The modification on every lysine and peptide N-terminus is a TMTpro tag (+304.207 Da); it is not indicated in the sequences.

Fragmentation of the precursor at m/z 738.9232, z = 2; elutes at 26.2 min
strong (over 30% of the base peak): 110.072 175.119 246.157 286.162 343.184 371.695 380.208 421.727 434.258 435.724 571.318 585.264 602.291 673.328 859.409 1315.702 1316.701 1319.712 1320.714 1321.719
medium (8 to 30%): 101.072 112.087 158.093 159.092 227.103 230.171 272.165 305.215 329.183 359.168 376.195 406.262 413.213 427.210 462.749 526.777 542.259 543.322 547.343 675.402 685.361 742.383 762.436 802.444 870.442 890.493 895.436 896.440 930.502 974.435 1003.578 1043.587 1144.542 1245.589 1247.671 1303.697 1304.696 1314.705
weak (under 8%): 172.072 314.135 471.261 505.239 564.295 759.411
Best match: ELQSQIVEAR
Conf.: 99%
Competing matches: n/a
PTMs: only the fixed ones | Bond coverage: 8 of 9 | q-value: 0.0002 | Taxon: Mus musculus | Precursor neutral mass: 1475.832 Da | Residues the ladder does not order: V7-E8
Ion assignments: immonium Q 101.072 | immonium R-NH3 112.087 | y1-NH3 158.093 | y1 175.119 | y2 246.157 | whole tag 305.215 | a1 406.262 | b1 434.258 | b2 547.343 | b3 675.402 | b4 762.436 | y7 802.444 | b5 890.493 | y8 930.502 | b6 1003.578 | y9 1043.587

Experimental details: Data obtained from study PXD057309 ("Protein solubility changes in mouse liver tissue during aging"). The analysed material came from Mus musculus. Sample conditions: run type: fraction series; material: liver; fraction: 22. Digestion: trypsin. The instrument in this experiment was Orbitrap Exploris 480; ions were fragmented by HCD.